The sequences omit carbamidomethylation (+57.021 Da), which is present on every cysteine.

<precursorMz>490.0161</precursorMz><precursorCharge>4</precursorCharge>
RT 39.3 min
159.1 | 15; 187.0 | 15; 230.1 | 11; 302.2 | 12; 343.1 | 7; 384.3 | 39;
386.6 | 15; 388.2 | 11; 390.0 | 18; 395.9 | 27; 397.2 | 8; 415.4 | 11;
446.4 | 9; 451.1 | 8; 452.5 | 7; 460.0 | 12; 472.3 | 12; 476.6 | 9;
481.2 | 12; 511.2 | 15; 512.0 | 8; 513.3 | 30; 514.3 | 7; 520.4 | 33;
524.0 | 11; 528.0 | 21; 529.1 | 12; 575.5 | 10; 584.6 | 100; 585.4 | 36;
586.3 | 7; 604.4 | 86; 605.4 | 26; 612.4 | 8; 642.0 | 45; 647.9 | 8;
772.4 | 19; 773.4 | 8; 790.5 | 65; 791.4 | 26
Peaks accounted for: b11^2+ 584.6; y5 604.4; y6 790.5; b10^2+ 520.4; b5 513.3; y6^2+ 395.9; y5 iso1 605.4; y6 iso1 791.4; imm(W) 159.1; y7^2+ 460.0; y4-NH3 472.3; y3 388.2; b11-H2O^2+ 575.5; b6 612.4; b5 iso1 514.3
Proposed sequence: VKGLDVKDPSQWDTIQK 0.90
PTMs: none; Molecular formula: C87H141N23O28; Calculated monoisotopic mass: 1956.0316 Da; Intensity explained: 56%; Observed mass: 1956.035 Da; Order not shown by the fragments: V1-D5, K7-S10, D13-T14, I15-K17

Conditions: organism=Cutibacterium granulosum DSM 20700. Protease for the digest: trypsin. Fragmentation was carried out by CID, with Orbitrap Fusion Lumos as the instrument. Fragments were measured at unit resolution, so match them within 0.5 m/z.